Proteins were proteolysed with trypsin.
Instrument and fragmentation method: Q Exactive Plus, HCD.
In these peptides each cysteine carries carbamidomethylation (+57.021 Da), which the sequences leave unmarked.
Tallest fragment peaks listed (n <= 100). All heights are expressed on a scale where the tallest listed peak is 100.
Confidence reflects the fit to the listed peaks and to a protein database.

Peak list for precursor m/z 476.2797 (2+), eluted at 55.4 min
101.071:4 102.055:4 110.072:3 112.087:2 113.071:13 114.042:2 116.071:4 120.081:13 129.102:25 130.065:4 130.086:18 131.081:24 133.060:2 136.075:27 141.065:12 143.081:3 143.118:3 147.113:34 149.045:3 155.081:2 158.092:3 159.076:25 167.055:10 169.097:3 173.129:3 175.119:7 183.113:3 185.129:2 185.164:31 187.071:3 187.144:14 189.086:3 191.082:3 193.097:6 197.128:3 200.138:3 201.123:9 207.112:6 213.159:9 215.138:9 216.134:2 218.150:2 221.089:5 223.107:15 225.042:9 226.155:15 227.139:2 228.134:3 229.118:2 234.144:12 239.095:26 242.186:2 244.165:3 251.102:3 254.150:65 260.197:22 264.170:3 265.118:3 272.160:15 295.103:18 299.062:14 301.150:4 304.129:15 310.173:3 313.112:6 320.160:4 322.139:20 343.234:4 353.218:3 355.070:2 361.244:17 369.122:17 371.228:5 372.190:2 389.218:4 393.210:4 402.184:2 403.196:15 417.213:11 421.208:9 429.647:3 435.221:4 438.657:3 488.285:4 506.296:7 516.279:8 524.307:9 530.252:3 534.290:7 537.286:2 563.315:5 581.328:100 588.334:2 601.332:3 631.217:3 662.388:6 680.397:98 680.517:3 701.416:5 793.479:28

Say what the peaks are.
581.328 (y5) | 680.397 (y6) | 254.150 (b3-18) | 147.113 (y1) | 185.164 (IV-28 internal) | 793.479 (y7) | 136.075 (immonium Y) | 159.076 (b2) | 129.102 (y1-18) | 131.081 (a2) | 260.197 (y2) | 322.139 (GYT internal) | 130.086 (y1-17) | 361.244 (y3) | 304.129 (GYT-18 internal) | 272.160 (b3) | 187.144 (TI-28 internal) | 141.065 (b2-18) | 524.307 (y4) | 213.159 (IV internal) | 215.138 (TI internal) | 421.208 (VGYT internal) | 506.296 (y4-18) | 662.388 (y6-18) | 563.315 (y5-18) | 371.228 (b4) | 320.160 (VGY internal) | 435.221 (GYTI internal) | 343.234 (y3-18) | 197.128 (TI-18 internal) | 244.165 (a3) | 353.218 (b4-18) | 265.118 (YT internal) | 242.186 (y2-18)

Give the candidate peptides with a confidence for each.
GTIVGYTIK (confidence 0.99)